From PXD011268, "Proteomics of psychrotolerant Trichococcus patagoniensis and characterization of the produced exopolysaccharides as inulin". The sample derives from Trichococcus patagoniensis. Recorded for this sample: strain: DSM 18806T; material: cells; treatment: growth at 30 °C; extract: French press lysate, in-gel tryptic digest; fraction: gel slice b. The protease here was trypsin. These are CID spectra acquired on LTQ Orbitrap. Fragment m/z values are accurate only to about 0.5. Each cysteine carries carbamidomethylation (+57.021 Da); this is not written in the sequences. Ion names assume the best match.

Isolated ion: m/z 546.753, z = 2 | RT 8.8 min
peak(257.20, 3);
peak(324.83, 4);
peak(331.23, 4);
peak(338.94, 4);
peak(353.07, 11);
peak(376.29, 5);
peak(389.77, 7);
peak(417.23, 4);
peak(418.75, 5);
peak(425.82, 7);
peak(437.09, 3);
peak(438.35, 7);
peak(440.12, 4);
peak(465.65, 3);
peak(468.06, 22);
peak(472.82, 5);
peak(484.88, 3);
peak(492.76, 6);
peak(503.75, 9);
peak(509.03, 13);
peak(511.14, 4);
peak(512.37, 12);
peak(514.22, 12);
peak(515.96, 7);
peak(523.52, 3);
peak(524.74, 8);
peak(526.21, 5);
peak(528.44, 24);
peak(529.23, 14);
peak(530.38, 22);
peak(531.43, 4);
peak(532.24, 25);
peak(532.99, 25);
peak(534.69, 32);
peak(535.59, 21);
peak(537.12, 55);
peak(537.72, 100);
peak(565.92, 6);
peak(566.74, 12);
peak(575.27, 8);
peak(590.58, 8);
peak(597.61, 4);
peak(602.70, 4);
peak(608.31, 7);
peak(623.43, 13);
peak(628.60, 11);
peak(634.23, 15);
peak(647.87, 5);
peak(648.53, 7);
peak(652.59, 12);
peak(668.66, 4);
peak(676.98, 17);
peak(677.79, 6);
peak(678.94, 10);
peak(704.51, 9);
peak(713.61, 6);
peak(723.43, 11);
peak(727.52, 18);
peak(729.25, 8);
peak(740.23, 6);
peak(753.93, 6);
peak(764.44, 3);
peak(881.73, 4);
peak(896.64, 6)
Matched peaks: y4 (537.12), prec-H2O^2 (537.72), y5 (608.31), y6 (723.43)
Putative peptide: QQLDADM(ox)QK
Estimated confidence: fairly confident
PTMs: oxidation on M7
Elemental formula: C43H73N13O18S
Calculated monoisotopic mass: 1091.4917 Da
Bonds covered: 3 of 8
Precursor neutral mass: 1091.491 Da
Order not shown by the fragments: Q1-L3, D6-K9